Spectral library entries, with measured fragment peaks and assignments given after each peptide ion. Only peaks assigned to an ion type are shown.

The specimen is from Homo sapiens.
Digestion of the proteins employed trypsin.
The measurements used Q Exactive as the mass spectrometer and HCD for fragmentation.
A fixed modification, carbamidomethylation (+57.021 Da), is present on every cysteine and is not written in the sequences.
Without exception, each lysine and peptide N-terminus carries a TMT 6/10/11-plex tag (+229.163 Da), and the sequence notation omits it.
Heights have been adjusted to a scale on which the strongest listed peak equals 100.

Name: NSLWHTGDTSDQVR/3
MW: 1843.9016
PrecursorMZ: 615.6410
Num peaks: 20
101.0713 4 imm. Q
110.0715 100 imm. H
158.0923 6 y(1)-NH3
159.0915 27 imm. W
175.1188 18 y(1)
230.1700 37 whole tag
239.1134 4 int(HT)
324.1453 4 int(WH)
344.2130 6 b(1)
402.2454 15 y(3)
413.2318 3 b(2)-H2O
431.2446 29 b(2)
516.3341 12 a(3)
526.3184 4 b(3)-H2O
544.3286 33 b(3)
702.4125 8 a(4)
705.3519 12 y(6)
730.4072 14 b(4)
877.3996 10 y(8)
978.4476 8 y(9)
Match probability: 99%

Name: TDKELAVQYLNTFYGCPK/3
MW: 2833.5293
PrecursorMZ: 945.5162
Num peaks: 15
101.0713 11 imm. Q
120.0809 36 imm. F
136.0756 25 imm. Y
230.1699 100 whole tag
376.2751 35 y(1)
446.2440 10 b(2)
466.7759 13 b(4)++
473.3279 63 y(2)
523.3180 17 b(5)++
558.8364 40 b(6)++
608.3705 29 b(7)++
672.3992 54 b(8)++
690.3793 24 y(4)
753.9310 20 b(9)++
853.4409 15 y(5)
Match probability: 99%

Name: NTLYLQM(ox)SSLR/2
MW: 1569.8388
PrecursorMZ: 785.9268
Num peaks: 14
101.0713 9 imm. Q
136.0756 17 imm. Y
158.0924 14 y(1)-NH3
175.1188 41 y(1)
230.1700 100 whole tag
316.2182 10 a(1)
344.2131 21 b(1)
417.2657 7 a(2)
445.2617 20 b(2)
558.3442 22 b(3)
693.4097 9 a(4)
721.4069 26 b(4)
753.9259 97 prec-CH4SO++
834.4892 12 b(5)
Match probability: 99%

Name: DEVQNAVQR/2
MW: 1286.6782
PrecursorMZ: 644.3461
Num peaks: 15
101.0713 16 imm. Q
112.0872 18 imm. R-NH3
158.0923 23 y(1)-NH3
175.1188 83 y(1)
230.1700 100 whole tag
286.1507 15 y(2)-NH3
303.1773 7 y(2)
345.1970 64 b(1)
474.2377 19 b(2)
573.3078 18 b(3)
701.3668 17 b(4)
814.4529 9 y(7)
815.4022 13 b(5)
886.4456 19 b(6)
943.4944 33 y(8)
Match probability: 99%

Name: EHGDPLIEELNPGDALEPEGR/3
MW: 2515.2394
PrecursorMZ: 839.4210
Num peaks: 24
102.0554 21 imm. E
110.0715 25 imm. H
155.0813 17 int(PG)
158.0924 18 y(1)-NH3
175.1188 71 y(1)
230.1699 73 whole tag
232.1404 33 y(2)
243.1335 22 int(IE)
270.1080 27 int(GDP)
334.6636 61 b(4)++
341.1454 17 int(PGDA)
359.2123 33 b(1)
383.1897 95 b(5)++
439.7315 93 b(6)++
454.2288 29 int(ELNP)
458.2350 73 y(4)
496.2735 36 b(2)
560.7949 34 b(8)++
587.2776 17 y(5)
625.3166 20 b(9)++
668.3193 100 b(4)
771.3965 29 y(7)
878.4554 32 b(6)
1040.4982 47 y(10)
Match probability: 99%